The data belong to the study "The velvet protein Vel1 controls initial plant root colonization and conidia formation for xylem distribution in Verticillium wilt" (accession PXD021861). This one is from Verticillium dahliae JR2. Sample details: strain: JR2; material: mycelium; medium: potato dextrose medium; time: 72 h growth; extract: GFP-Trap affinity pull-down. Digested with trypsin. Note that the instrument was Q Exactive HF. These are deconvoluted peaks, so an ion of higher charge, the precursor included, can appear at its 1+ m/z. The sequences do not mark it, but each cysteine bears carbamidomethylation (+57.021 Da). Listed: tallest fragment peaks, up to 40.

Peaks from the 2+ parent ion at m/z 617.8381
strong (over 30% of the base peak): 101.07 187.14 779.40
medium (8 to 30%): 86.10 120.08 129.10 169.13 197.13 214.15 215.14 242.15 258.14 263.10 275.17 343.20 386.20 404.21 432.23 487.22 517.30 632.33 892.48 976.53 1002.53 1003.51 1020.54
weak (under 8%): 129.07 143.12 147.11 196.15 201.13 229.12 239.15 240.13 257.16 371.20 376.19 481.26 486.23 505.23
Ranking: {"TLQIFDLEQK": 0.99}
Modifications: none
Chemical formula: C56H91N13O18
Theoretical neutral mass: 1233.6605 Da
Error: +0.9 ppm
Matched intensity: 86%
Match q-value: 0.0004
Precursor neutral mass: 1233.662 Da
Identified fragments:
- imm(L/I), 86.10
- imm(Q), 101.07
- imm(F), 120.08
- y1-H2O, 129.10
- y1, 147.11
- a2, 187.14
- b2-H2O, 197.13
- internal DL-CO, 201.13
- internal LQ-CO, 214.15
- b2, 215.14
- internal DL, 229.12
- internal LQ, 242.15
- y2-H2O, 257.16
- y2-NH3, 258.14
- internal FD, 263.10
- y2, 275.17
- b3, 343.20
- internal LEQ, 371.20
- internal IFD, 376.19
- y3-H2O, 386.20
- y3, 404.21
- internal FDLE, 505.23
- y4, 517.30
- y5, 632.33
- y6, 779.40
- y7, 892.48
- y8-H2O, 1002.53
- y8-NH3, 1003.51
- y8, 1020.54